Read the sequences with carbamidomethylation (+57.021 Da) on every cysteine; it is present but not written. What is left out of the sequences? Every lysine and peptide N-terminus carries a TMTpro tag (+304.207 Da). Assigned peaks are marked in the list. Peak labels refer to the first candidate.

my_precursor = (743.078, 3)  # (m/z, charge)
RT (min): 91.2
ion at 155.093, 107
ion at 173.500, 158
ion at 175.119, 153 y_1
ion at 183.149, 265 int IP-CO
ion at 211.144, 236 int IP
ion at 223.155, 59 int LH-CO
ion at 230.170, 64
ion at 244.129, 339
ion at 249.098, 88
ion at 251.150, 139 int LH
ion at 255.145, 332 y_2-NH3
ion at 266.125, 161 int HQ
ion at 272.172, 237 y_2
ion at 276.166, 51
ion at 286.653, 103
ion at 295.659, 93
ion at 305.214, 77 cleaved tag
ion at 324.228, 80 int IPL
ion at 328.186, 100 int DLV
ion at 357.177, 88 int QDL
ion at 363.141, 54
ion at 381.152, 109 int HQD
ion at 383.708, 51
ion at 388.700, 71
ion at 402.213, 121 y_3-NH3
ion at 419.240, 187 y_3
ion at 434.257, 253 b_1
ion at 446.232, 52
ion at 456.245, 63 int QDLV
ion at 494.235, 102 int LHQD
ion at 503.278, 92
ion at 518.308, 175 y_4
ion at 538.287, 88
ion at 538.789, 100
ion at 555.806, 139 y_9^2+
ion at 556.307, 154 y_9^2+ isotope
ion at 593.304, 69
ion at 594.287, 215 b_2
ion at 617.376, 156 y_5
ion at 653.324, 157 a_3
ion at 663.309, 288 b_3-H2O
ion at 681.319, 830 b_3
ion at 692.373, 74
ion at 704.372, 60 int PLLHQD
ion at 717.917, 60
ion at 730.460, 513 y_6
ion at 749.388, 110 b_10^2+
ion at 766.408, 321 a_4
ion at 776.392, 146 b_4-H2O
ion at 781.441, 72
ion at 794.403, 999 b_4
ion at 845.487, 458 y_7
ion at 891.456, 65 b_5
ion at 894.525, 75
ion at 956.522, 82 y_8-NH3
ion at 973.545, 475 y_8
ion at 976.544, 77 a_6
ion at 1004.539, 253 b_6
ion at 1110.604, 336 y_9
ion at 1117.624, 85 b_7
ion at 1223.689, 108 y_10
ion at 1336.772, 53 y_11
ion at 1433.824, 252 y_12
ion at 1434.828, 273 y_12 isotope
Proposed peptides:
  ECSIPLLHQDLVVFPR [0.99]
Modified residues: only the fixed ones
Formula: C95[13C]7H164N24[15N]2O27S
Calculated mass: 2226.2155 Da
Share of listed intensity explained: 84%
Cleavages seen: 15 of 15
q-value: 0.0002
Protein: Complement factor H (Cfh, Q91YB6)
Observed mass: 2226.212 Da

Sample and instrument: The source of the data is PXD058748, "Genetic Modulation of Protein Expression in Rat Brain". The biological source of the sample is Rattus norvegicus. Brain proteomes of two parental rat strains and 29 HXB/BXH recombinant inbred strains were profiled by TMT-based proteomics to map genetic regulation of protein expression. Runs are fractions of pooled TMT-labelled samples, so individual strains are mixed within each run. Recorded for this sample: material: whole brain. Enzymatic digestion was performed using trypsin. Which instrument and fragmentation? Orbitrap Fusion and HCD.